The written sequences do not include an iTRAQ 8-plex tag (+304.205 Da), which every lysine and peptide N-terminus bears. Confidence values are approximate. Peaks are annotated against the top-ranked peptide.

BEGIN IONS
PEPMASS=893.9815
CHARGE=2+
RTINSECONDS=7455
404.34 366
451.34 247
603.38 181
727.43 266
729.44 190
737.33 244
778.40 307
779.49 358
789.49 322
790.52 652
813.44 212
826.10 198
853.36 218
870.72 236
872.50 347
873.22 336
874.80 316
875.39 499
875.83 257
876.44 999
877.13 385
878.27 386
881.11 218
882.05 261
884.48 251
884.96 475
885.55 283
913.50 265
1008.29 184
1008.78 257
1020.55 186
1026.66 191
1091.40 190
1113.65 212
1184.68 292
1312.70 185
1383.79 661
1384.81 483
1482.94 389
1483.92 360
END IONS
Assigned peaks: 404.34 (b1) | 451.34 (y3) | 603.38 (b3) | 727.43 (y5) | 884.96 (precursor-H2O^2+) | 913.50 (y7) | 1026.66 (y8) | 1113.65 (y9) | 1184.68 (y10) | 1312.70 (y11) | 1383.79 (y12) | 1384.81 (y12 isotope)
Candidate peptides:
1. VAQASLGEYLFER - 99%
Monoisotopic mass: 1785.9568 Da
Mass error: -4.7 ppm
Intensity explained: 30%
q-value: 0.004
Measured neutral mass: 1785.948 Da
Order taken from the database: G7-E8, Y9-L10, F11-R13

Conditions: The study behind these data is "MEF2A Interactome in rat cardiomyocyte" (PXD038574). Source organism: Rattus norvegicus. The sample: strain: Sprague Dawley; material: primary neonatal cardiomyocytes; treatment: anti-Flag immunoprecipitation; medium: DMEM/F12 with 10% fetal bovine serum; mixed conditions: 3 Flag-MEF2A transfected and 3 non-transfected control IPs. Digest: trypsin. Spectra from Orbitrap Fusion, fragmentation method CID. Fragment masses are of low resolution, good to about 0.5 m/z.